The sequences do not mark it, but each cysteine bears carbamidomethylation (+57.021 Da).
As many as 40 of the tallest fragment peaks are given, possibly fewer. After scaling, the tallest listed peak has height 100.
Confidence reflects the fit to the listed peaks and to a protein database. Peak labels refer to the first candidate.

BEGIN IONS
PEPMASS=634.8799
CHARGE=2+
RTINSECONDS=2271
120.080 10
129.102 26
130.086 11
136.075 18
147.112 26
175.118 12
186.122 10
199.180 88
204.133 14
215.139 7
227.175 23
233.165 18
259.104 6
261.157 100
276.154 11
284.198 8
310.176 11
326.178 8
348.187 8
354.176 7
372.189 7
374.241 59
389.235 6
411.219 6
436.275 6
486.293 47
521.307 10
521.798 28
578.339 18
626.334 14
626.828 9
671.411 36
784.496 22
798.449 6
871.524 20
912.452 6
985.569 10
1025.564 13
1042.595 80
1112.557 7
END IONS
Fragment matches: {"y_1-18": 129.102, "y_1-17": 130.086, "y_1": 147.112, "GK internal": 186.122, "a_2": 199.180, "b_2": 227.175, "GNS internal": 259.104, "y_2": 276.154, "b_3": 284.198, "IGNS internal": 372.189, "y_3": 389.235, "y_4": 486.293, "y_10^2+": 521.798, "y_11^2+": 578.339, "y_6": 671.411, "y_7": 784.496, "y_8": 871.524, "y_9": 985.569, "y_10-17": 1025.564, "y_10": 1042.595}
Candidate peptides: {"LIGNSLGKPLEK": "99%"}
PTMs: none
Molecular formula: C57H101N15O17
Measured neutral mass: 1267.745 Da
Residues whose order the peaks leave open: G7-K8

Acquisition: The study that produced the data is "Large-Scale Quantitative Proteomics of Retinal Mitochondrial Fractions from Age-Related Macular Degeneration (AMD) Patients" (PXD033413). This one is from Homo sapiens. Recorded for this sample: material: retinal pigment epithelium, organelle-enriched fraction; clinical group: early AMD (Minnesota Grading System stage 2). The proteins underwent trypsin digestion. MS instrument: Orbitrap Fusion Lumos.